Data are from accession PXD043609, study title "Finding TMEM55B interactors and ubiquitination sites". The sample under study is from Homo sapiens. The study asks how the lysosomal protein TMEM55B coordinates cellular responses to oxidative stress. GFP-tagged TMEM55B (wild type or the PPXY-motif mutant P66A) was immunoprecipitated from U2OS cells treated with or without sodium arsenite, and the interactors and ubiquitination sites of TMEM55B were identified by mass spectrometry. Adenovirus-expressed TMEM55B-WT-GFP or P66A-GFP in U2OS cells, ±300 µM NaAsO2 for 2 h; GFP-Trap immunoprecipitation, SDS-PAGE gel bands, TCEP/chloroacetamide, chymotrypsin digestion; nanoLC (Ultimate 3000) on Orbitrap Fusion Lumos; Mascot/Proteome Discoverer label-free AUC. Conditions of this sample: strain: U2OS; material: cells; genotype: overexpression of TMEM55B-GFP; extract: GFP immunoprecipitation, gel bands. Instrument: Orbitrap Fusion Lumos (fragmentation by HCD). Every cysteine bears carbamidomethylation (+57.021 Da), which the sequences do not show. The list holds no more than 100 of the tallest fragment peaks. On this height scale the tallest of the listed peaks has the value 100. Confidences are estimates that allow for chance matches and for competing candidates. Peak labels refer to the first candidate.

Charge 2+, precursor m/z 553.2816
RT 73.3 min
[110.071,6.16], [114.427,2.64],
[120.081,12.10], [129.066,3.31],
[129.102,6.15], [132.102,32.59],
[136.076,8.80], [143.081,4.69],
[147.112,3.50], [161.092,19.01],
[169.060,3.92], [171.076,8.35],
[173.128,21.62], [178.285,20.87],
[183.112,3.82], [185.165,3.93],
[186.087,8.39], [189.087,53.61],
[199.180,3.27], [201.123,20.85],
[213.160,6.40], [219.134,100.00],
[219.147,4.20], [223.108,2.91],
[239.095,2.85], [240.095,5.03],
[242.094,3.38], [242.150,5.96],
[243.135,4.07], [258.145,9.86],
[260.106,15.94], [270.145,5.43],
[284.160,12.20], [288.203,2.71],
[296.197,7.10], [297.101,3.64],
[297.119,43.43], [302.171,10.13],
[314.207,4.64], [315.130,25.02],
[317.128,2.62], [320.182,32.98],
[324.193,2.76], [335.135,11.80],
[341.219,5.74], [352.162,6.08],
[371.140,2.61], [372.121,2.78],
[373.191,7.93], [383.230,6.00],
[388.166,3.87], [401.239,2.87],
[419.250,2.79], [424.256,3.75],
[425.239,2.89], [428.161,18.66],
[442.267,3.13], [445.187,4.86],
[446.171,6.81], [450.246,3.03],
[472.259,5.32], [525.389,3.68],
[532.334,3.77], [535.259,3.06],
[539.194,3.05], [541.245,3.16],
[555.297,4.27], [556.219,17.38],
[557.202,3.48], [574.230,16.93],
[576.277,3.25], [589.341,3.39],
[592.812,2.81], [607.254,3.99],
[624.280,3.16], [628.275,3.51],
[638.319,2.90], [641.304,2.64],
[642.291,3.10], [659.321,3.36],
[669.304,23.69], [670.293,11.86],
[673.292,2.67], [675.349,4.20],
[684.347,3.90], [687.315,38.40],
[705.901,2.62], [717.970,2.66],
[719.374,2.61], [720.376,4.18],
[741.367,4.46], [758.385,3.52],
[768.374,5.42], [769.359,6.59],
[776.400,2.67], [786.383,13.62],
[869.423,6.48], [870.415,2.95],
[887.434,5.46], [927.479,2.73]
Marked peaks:
y1: 132.102
TS-CO internal: 161.092
b2-H2O: 169.060
TS-H2O internal: 171.076
LV-CO internal: 185.165
GQ internal: 186.087
TS internal: 189.087
y2-H2O: 201.123
LV internal: 213.160
y2: 219.134
QL internal: 242.150
QM internal: 260.106
LVT-H2O internal: 296.197
b3-H2O: 297.119
y3-H2O: 302.171
LVT internal: 314.207
b3: 315.130
GQM internal: 317.128
y3: 320.182
QLV internal: 341.219
MQL internal: 373.191
QMQ internal: 388.166
y4-H2O: 401.239
y4: 419.250
b4-H2O: 428.161
QLVT internal: 442.267
GQMQ internal: 445.187
b4: 446.171
MQLV internal: 472.259
y5: 532.334
b5-H2O: 556.219
b5-NH3: 557.202
b5: 574.230
a6: 659.321
b6-H2O: 669.304
b6-NH3: 670.293
b6: 687.315
a7: 758.385
b7-H2O: 768.374
b7-NH3: 769.359
b7: 786.383
b8-H2O: 869.423
b8: 887.434
Hits:
- EGQMQLVTSL [99%]
Modifications: none | Calculated mass: 1104.5485 Da | Explained intensity: 69% | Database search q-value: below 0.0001